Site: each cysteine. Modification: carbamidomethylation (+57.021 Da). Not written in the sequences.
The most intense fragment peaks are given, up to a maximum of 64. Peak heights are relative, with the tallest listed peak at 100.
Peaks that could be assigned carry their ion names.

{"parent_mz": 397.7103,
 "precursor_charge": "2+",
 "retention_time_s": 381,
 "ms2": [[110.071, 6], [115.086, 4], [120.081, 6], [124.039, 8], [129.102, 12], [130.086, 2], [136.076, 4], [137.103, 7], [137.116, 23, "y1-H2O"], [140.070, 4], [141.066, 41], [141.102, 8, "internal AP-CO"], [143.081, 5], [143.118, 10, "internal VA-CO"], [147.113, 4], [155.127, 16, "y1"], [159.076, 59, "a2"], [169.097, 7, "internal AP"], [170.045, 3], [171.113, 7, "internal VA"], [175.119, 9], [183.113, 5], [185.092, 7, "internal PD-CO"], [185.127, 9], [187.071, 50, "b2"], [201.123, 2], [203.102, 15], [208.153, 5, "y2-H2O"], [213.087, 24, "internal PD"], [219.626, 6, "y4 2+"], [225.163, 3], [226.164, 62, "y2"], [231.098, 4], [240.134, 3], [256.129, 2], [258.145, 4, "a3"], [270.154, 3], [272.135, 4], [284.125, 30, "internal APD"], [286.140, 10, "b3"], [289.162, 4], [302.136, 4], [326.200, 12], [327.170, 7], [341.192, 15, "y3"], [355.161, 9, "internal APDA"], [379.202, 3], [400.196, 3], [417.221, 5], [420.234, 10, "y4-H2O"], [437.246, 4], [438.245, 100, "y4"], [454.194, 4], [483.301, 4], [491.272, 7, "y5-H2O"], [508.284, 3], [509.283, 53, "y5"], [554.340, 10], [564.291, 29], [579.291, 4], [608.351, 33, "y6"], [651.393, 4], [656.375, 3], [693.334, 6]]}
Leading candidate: GEVAPDAK(+8), almost certain, 99%
PTMs: a heavy SILAC label on K8
Molecular formula: C27[13C]6H55N7[15N]2O13
Backbone bonds with an ion: 6 of 7
Protein match: Galectin-1 (LGALS1, P09382)
Residues: 22-29
Order not fixed by the main ion series: G1-E2

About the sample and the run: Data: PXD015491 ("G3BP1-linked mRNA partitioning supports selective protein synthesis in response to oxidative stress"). The sample is from Homo sapiens. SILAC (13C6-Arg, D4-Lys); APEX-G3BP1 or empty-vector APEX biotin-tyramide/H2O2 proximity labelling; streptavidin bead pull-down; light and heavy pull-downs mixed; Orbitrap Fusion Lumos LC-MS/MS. Recorded for this sample: strain: PC-3; material: cells; extract: streptavidin pull-down of APEX-biotinylated proteins; silac mix: light empty-vector APEX control and heavy APEX-G3BP1. Enzyme used for proteolysis: trypsin. The mass spectrometer used was Orbitrap Fusion Lumos, with HCD as the fragmentation method.